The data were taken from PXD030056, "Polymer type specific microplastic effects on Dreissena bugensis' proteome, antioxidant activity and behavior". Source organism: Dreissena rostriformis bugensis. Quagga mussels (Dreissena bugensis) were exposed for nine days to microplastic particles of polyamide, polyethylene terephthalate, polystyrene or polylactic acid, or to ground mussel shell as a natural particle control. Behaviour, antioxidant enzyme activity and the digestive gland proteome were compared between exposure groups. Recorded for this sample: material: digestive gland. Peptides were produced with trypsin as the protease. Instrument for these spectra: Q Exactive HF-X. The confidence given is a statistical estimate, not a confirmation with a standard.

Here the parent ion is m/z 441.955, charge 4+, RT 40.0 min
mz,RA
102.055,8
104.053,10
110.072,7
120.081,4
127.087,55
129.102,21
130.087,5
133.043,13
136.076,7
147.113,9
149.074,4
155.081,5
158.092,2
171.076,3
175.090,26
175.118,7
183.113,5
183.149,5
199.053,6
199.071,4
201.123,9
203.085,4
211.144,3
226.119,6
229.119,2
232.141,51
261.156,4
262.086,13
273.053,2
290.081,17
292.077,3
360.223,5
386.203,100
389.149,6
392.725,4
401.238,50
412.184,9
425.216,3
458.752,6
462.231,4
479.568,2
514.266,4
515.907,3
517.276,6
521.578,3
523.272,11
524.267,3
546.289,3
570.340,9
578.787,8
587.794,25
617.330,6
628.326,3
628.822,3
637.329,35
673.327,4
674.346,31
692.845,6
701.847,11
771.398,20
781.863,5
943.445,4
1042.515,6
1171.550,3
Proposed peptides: {"AMC[+57.0215]EVEEDKRGIDGR": "near certain, 99%"}
Modifications: carbamidomethylation on C3; Elemental formula: C69H117N23O27S2; Monoisotopic mass: 1763.7931 Da; Bond coverage: 10 of 14; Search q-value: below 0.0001
Assignments:
m/z 232.141: y2
m/z 401.238: y7++
m/z 637.329: y11++
m/z 175.090: a2
m/z 587.794: y10++
m/z 133.043: imm C(cam)
m/z 701.847: y12++
m/z 523.272: y9++
m/z 104.053: imm M
m/z 578.787: y10-H2O++
m/z 102.055: imm E
m/z 175.118: y1
m/z 692.845: y12-H2O++
m/z 389.149: internal C[+57.0215]EV
m/z 517.276: y5
m/z 458.752: y8++
m/z 781.863: y13++
m/z 392.725: y7-NH3++
m/z 514.266: y9-H2O++
m/z 203.085: b2
m/z 628.822: y11-NH3++
m/z 521.578: y13+++
m/z 628.326: y11-H2O++
m/z 425.216: y11+++
m/z 158.092: y1-NH3